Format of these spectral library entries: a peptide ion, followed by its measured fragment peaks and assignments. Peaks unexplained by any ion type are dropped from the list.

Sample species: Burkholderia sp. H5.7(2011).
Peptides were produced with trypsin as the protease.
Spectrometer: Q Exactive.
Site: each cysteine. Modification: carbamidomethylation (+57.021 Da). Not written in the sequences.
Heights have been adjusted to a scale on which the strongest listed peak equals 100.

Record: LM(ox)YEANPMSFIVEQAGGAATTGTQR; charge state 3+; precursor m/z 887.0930
1346.6675=13 (y14)
1313.5850=7 (b11)
1247.6089=21 (y13)
1200.5031=15 (b10)
1118.5552=20 (y12)
1101.5205=9 (y12-NH3)
1053.4426=8 (b9)
1035.4324=12 (b9-H2O)
990.4965=46 (y11)
966.4123=7 (b8)
919.4612=100 (y10)
901.4418=4 (y10-H2O)
862.4398=28 (y9)
805.4244=17 (y8)
738.3084=24 (b6)
734.3811=32 (y7)
663.3405=26 (y6)
576.2828=7 (internal PMSFI)
562.2971=13 (y5)
550.7817=4 (y12-H2O++)
461.2499=12 (y4)
424.1882=4 (b3)
357.1764=12 (internal VEQ)
261.1273=10 (b2)
229.1189=9 (internal VE)
213.1609=4 (internal IV)
201.1232=6 (internal VE-CO)
Assignment confidence: 99%